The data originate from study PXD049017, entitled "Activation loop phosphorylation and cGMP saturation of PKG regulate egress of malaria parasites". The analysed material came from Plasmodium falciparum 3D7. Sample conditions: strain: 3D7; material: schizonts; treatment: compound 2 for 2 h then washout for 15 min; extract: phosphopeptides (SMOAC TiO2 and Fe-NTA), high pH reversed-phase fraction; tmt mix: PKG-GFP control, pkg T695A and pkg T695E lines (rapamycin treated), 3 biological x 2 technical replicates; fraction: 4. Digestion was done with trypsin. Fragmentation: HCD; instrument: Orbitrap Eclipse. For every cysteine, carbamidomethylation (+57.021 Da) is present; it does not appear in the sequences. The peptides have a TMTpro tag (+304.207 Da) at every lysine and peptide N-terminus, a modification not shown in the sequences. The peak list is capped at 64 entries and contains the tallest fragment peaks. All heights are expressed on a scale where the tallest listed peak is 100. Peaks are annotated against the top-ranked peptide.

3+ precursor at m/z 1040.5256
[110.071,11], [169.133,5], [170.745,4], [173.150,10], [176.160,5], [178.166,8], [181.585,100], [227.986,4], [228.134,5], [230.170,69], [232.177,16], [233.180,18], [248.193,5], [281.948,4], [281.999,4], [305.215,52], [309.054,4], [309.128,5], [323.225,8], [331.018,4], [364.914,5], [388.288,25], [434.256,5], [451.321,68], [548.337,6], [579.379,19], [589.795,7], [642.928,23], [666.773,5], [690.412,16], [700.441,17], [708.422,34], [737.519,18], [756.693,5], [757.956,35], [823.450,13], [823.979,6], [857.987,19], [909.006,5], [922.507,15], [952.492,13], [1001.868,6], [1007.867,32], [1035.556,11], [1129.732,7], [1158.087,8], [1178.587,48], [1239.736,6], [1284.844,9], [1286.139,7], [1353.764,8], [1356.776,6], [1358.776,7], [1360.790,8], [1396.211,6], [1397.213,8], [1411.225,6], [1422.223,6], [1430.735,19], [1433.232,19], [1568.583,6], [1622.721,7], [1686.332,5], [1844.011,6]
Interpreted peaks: y1 +K = 451.321; y2 +Q = 579.379; y3 +E = 708.422; y4 +D = 823.450; y5 +E = 952.492; y7 +PE = 1178.587; y7++ = 589.795; b1 +K = 737.519; b3 +KD = 1284.844; b3++ = 642.928; b4++ +D = 700.441; b5++ +D = 757.956; y3-H2O = 690.412; y11-H3PO4 = 1622.721; b7-H3PO4++ = 857.987; b8-H3PO4 = 1844.011; b8-H3PO4++ = 922.507; b10-H3PO4++ = 1035.556; b14-H3PO4++ = 1286.139; precursor-H3PO4+++ = 1007.867; KD internal = 548.337; whole tag = 305.215
Assignment: KKDDDMS(+79.97)EPEEDEQK
Estimated probability: 99%
Molecular formula: C104[13C]28H216N23[15N]8O49PS | Error: +0.8 ppm | Explained intensity: 50% | Bonds covered: 10 of 14 | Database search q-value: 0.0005 | Residues the ladder does not order: K2-D3, M6-E8, P9-E10